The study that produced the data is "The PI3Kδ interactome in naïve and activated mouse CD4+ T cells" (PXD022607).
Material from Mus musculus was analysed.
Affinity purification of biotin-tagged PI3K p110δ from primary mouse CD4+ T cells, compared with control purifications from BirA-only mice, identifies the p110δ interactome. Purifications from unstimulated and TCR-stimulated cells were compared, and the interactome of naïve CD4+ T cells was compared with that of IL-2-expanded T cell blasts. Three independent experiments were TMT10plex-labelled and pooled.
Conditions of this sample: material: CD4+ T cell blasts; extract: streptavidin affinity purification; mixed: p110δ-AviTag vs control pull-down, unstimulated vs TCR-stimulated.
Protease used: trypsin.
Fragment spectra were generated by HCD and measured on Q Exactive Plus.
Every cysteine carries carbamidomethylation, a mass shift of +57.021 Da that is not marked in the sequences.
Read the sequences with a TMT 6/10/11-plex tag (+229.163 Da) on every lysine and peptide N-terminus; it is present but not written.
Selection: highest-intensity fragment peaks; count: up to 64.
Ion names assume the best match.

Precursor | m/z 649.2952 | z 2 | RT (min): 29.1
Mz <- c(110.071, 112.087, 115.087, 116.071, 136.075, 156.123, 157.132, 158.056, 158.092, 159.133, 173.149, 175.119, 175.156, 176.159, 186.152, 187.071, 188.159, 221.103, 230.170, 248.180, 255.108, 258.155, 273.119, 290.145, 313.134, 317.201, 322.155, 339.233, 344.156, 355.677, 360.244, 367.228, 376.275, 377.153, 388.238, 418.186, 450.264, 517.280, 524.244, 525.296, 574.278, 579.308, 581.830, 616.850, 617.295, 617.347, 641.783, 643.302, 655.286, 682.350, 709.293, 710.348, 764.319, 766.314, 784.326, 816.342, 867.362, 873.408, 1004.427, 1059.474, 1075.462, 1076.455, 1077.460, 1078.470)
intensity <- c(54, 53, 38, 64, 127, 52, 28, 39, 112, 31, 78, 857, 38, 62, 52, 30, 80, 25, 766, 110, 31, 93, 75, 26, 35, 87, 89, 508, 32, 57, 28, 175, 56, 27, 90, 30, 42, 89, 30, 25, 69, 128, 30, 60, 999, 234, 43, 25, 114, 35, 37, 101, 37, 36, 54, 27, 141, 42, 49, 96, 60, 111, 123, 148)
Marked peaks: 175.119 y_1, 290.145 y_2, 524.244 y_4, 655.286 y_5, 784.326 y_6, 367.228 b_1, 643.302 b_3, 158.092 y_1-NH3, 273.119 y_2-NH3, 344.156 y_3-NH3, 766.314 y_6-H2O, 867.362 y_7-CH4SO, 450.264 b_2-CH4SO, 579.308 b_3-CH4SO, 710.348 b_4-CH4SO, 873.408 b_5-CH4SO, 1059.474 b_7-CH4SO, 339.233 a_1, 617.295 parent-CH4SO++, 110.071 H immonium, 112.087 R-NH3 immonium, 136.075 Y immonium, 230.170 cleaved tag
Assignment: HM(+15.99)EMYADR, very high, 99%
Mods: oxidation on M2; Formula: C51[13C]4H85N14[15N]O17S2; Theoretical neutral mass: 1296.5794 Da; Bonds covered: 6 of 7; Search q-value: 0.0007; Protein's organism: Mus musculus; Precursor neutral mass: 1296.576 Da; Residues the ladder does not order: Y5-A6